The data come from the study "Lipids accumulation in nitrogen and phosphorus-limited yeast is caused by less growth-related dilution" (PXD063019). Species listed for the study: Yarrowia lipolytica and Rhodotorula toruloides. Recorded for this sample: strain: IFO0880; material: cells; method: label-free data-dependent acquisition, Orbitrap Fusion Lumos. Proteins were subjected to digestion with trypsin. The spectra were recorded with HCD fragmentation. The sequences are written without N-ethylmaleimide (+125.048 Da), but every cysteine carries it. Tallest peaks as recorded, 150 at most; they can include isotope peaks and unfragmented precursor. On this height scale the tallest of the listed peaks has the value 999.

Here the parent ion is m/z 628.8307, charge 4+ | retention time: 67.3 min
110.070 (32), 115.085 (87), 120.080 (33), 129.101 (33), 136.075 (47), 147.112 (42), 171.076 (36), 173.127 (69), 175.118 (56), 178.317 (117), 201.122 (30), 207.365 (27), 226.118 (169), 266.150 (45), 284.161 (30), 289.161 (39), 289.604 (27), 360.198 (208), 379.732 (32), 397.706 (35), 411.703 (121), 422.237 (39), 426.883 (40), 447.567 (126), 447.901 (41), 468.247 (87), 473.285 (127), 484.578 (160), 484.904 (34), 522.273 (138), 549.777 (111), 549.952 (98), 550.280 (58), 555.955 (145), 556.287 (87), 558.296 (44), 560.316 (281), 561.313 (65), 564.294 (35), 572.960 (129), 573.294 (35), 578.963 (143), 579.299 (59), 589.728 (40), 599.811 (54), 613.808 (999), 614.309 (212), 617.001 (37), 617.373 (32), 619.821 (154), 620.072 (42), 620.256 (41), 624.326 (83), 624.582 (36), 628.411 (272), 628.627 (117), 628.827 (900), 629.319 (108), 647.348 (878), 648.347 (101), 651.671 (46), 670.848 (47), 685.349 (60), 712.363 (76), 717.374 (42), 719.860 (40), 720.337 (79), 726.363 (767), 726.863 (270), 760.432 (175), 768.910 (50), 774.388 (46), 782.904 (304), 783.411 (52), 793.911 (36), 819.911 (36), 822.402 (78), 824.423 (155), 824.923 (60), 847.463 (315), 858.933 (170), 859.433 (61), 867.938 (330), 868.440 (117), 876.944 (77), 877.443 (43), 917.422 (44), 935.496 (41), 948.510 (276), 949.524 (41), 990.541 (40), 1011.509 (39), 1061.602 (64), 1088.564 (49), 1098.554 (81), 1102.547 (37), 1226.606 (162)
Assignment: RASSPWHIYQPQLTSISSIANR [99%]
Chemical formula: C111H174N34O33
Calculated mass: 2511.2983 Da
Error: -1.8 ppm
Matched intensity: 65%
Bond coverage: 14 of 21
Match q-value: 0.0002
Observed mass: 2511.294 Da
Order taken from the database: R1-H7, P11-Q12
Marked peaks:
ion	m/z
y1	175.12
y2	289.16
y3	360.20
y4	473.29
y5	560.32
y6	647.35
y7	760.43
y8	847.46
y9	948.51
y10	1061.60
b7	822.40
b7++	411.70
b8++	468.25
b9	1098.55
b9++	549.78
b10	1226.61
b10++	613.81
b12++	726.36
b12+++	484.58
b13++	782.90
b13+++	522.27
b14+++	555.96
b15++	876.94
b17+++	651.67
b13-NH3++	774.39
b14-H2O++	824.42
b15-H2O++	867.94
b18-H2O++	1011.51
precursor-H2O++++	624.33
precursor-NH3++++	624.58
SI-CO internal	173.13
SI internal	201.12
QP internal	226.12
immonium H	110.07
immonium Y	136.08
b9++ iso1	550.28
b14+++ iso1	556.29
b10++ iso1	614.31
y6 iso1	648.35
b12++ iso1	726.86
b13++ iso1	783.41
b14-H2O++ iso1	824.92
b15-H2O++ iso1	868.44
b15++ iso1	877.44